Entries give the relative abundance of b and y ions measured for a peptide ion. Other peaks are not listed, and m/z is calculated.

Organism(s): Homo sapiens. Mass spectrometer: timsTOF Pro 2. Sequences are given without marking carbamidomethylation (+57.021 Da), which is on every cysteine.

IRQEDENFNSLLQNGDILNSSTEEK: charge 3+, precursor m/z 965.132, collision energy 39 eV
mz 573.76 abund 1000 b9++
mz 593.28 abund 489 y5
mz 673.82 abund 657 b11++
mz 717.84 abund 438 y13++
mz 730.36 abund 668 b12++
mz 771.36 abund 332 b6
mz 830.92 abund 118 y15++
mz 851.41 abund 225 b14++
mz 879.92 abund 320 b15++
mz 937.44 abund 540 b16++
mz 1050.52 abund 348 b18++
mz 1135.55 abund 225 y10
mz 1306.61 abund 180 y12

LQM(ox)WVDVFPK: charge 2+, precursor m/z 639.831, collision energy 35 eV
mz 242.15 abund 500 b2
mz 244.17 abund 893 y2
mz 389.19 abund 938 b3
mz 391.23 abund 768 y3
mz 490.30 abund 322 y4
mz 575.26 abund 991 b4
mz 605.33 abund 447 y5
mz 674.33 abund 1000 b5
mz 704.40 abund 875 y6
mz 888.43 abund 473 b7
mz 890.48 abund 500 y7
mz 1037.51 abund 688 y8

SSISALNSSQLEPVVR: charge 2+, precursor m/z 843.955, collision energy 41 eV
mz 446.22 abund 686 b5
mz 470.31 abund 708 y4
mz 559.31 abund 1000 b6
mz 599.35 abund 955 y5
mz 712.44 abund 888 y6
mz 760.38 abund 315 b8
mz 840.49 abund 697 y7
mz 927.53 abund 854 y8
mz 975.47 abund 921 b10
mz 1014.56 abund 966 y9
mz 1128.60 abund 584 y10
mz 1241.68 abund 472 y11
mz 1312.72 abund 247 y12
mz 1399.75 abund 843 y13

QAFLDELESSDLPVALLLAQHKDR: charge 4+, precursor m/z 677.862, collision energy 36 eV
mz 460.26 abund 804 b4
mz 575.28 abund 536 b5
mz 680.91 abund 866 y12++
mz 683.36 abund 587 y5
mz 704.33 abund 1000 b6
mz 737.45 abund 928 y13++
mz 754.40 abund 825 y6
mz 794.96 abund 93 y14++
mz 817.41 abund 433 b7
mz 881.99 abund 835 y16++
mz 946.45 abund 371 b8
mz 946.52 abund 969 y17++
mz 980.56 abund 485 y8
mz 1093.65 abund 454 y9
mz 1120.52 abund 670 b10
mz 1164.68 abund 340 y10

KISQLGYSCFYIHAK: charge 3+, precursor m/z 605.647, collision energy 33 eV
mz 355.21 abund 281 y3
mz 389.72 abund 382 y6++
mz 457.28 abund 528 b4
mz 468.29 abund 382 y4
mz 570.36 abund 643 b5
mz 623.29 abund 286 y10++
mz 627.38 abund 392 b6
mz 631.36 abund 1000 y5
mz 679.83 abund 462 y11++
mz 778.42 abund 211 y6
mz 787.38 abund 603 y13++
mz 790.45 abund 498 b7
mz 834.91 abund 352 b14++
mz 877.48 abund 241 b8
mz 938.46 abund 181 y7
mz 1025.49 abund 688 y8
mz 1037.51 abund 357 b9
mz 1184.58 abund 312 b10
mz 1188.55 abund 191 y9
mz 1245.57 abund 281 y10
mz 1347.64 abund 231 b11

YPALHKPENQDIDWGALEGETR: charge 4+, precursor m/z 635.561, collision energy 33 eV
mz 261.12 abund 152 b2
mz 276.17 abund 248 y2
mz 332.16 abund 168 b3
mz 352.68 abund 246 y6++
mz 405.21 abund 95 y3
mz 416.71 abund 191 y8++
mz 445.24 abund 57 b4
mz 462.23 abund 571 y4
mz 509.75 abund 173 y9++
mz 582.30 abund 268 b5
mz 589.80 abund 127 b10++
mz 591.27 abund 1000 y5
mz 647.31 abund 373 b11++
mz 703.86 abund 230 b12++
mz 704.36 abund 141 y6
mz 710.40 abund 173 b6
mz 745.35 abund 314 y13++
mz 761.37 abund 341 b13++
mz 775.39 abund 211 y7
mz 832.42 abund 246 y8
mz 854.41 abund 148 b14++
mz 866.89 abund 120 y15++
mz 882.92 abund 368 b15++
mz 918.44 abund 275 b16++
mz 936.49 abund 148 b8
mz 974.98 abund 137 b17++
mz 1018.50 abund 109 y9
mz 1039.50 abund 88 b18++
mz 1048.00 abund 96 y18++
mz 1050.54 abund 139 b9
mz 1133.52 abund 148 y10
mz 1293.62 abund 102 b11
mz 1406.71 abund 88 b12

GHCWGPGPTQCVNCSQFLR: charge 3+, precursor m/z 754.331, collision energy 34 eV
mz 355.12 abund 482 b3
mz 435.27 abund 309 y3
mz 475.70 abund 511 b9++
mz 539.73 abund 698 b10++
mz 541.20 abund 230 b4
mz 563.33 abund 626 y4
mz 598.22 abund 748 b5
mz 619.75 abund 1000 b11++
mz 650.36 abund 532 y5
mz 656.30 abund 597 y10++
mz 669.28 abund 950 b12++
mz 726.30 abund 770 b13++
mz 752.29 abund 252 b7
mz 755.35 abund 676 y12++
mz 806.32 abund 554 b14++
mz 810.39 abund 611 y6
mz 832.39 abund 453 y14++
mz 860.90 abund 669 y15++
mz 924.44 abund 568 y7
mz 950.39 abund 482 b9
mz 1023.50 abund 892 y8
mz 1078.45 abund 410 b10
mz 1183.53 abund 698 y9
mz 1238.48 abund 245 b11

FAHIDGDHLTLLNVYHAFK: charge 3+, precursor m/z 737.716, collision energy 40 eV
mz 294.18 abund 508 y2
mz 356.17 abund 477 b3
mz 365.22 abund 364 y3
mz 439.73 abund 184 y7++
mz 447.20 abund 1000 b8++
mz 469.26 abund 257 b4
mz 496.27 abund 289 y8++
mz 502.28 abund 366 y4
mz 503.74 abund 429 b9++
mz 552.81 abund 123 y9++
mz 554.26 abund 337 b10++
mz 584.28 abund 153 b5
mz 603.34 abund 121 y10++
mz 610.81 abund 460 b11++
mz 641.30 abund 295 b6
mz 665.34 abund 634 y5
mz 667.35 abund 130 b12++
mz 724.37 abund 335 b13++
mz 728.41 abund 167 y12++
mz 756.33 abund 732 b7
mz 764.41 abund 105 y6
mz 773.90 abund 172 b14++
mz 814.43 abund 209 y14++
mz 855.44 abund 153 b15++
mz 871.95 abund 236 y15++
mz 878.45 abund 552 y7
mz 893.39 abund 569 b8
mz 923.97 abund 165 b16++
mz 928.49 abund 176 y16++
mz 959.48 abund 38 b17++
mz 991.54 abund 508 y8
mz 997.02 abund 130 y17++
mz 1006.47 abund 169 b9
mz 1032.54 abund 115 y18++
mz 1104.62 abund 385 y9
mz 1107.52 abund 142 b10
mz 1205.67 abund 115 y10
mz 1220.61 abund 119 b11
mz 1318.75 abund 134 y11
mz 1455.81 abund 130 y12